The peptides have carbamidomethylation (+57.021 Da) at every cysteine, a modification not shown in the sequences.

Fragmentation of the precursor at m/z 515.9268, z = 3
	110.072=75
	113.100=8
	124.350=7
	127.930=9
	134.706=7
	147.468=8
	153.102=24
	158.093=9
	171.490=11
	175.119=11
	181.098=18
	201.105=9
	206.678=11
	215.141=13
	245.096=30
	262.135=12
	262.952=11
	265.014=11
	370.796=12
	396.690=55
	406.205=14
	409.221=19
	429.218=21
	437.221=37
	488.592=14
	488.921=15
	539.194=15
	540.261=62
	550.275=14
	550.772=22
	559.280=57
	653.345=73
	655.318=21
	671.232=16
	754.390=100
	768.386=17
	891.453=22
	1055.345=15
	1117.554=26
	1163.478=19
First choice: PM[+15.9949]LAPEHTLMSFR
P(correct): 99%
Modifications: oxidation on M2
Molecular formula: C68H108N18O19S2
Monoisotopic mass: 1544.7480 Da
Precursor error: +6.9 ppm
Share of listed intensity explained: 70%
Protein: Glycerophosphodiester phosphodiesterase domain-containing protein 5 (GDPD5, Q8WTR4)
Location: 237-249
Taxon: Homo sapiens
Order not shown by the fragments: P1-M2, L3-A4, P5-E6, S11-F12
Annotation:
- y6, 754.39
- H immonium, 110.07
- y5, 653.35
- y4, 540.26
- y9^2+, 559.28
- b7^2+, 396.69
- y7-H2O^2+, 437.22
- b2, 245.10
- y9, 1117.55
- y7, 891.45
- b4, 429.22
- b6, 655.32
- y3, 409.22
- b2-CH4SO, 181.10
- y9-H2O^2+, 550.28
- int(TL), 215.14
- y1, 175.12
- y1-NH3, 158.09

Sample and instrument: Organism of origin: Homo sapiens. Fragmentation used: HCD.